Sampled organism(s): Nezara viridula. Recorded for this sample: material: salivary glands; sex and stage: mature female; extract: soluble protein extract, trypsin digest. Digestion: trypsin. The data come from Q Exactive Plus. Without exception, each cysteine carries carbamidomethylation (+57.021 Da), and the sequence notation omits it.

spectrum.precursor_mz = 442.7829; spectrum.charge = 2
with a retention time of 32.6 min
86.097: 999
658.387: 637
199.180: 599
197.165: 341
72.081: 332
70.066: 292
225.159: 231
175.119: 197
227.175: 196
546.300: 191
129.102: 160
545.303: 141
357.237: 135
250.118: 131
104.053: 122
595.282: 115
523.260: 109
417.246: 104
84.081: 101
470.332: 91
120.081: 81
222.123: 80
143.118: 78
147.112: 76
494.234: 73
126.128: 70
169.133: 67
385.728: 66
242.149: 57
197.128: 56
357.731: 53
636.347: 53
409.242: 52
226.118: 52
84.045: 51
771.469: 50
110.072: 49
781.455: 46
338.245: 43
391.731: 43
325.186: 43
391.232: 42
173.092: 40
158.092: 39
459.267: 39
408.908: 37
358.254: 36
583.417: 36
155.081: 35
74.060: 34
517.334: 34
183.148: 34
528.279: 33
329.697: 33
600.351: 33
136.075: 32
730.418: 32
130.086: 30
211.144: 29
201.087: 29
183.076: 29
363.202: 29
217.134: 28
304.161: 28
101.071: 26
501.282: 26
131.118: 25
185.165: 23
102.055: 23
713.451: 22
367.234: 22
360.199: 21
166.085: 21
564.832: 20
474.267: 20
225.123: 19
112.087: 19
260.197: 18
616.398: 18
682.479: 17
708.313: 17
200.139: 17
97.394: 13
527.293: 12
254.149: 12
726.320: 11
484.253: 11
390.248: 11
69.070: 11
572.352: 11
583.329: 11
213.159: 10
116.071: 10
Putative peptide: LILQLER
Match confidence: near certain
Chemical formula: C40H73N11O11 | Intensity explained: 41% | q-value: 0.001 | Protein match: Dynactin subunit 2 (NEZAVI_LOCUS12871, A0A9P0MRF8) | Residues: 178-184 | Organism: Nezara viridula | Precursor neutral mass: 883.551 Da | Stretches of unproven order: none
Peak identities:
- Imm-L/I, 86.097
- y5, 658.387
- a2, 199.180
- y1, 175.119
- b2, 227.175
- y4, 545.303
- y3, 417.246
- Imm-E-18, 84.045
- y6, 771.469
- y1-17, 158.092
- y4-17, 528.279
- y5^2, 329.697
- y2, 304.161
- Imm-Q, 101.071
- Imm-E, 102.055
- Imm-R-17, 112.087
- y4-18, 527.293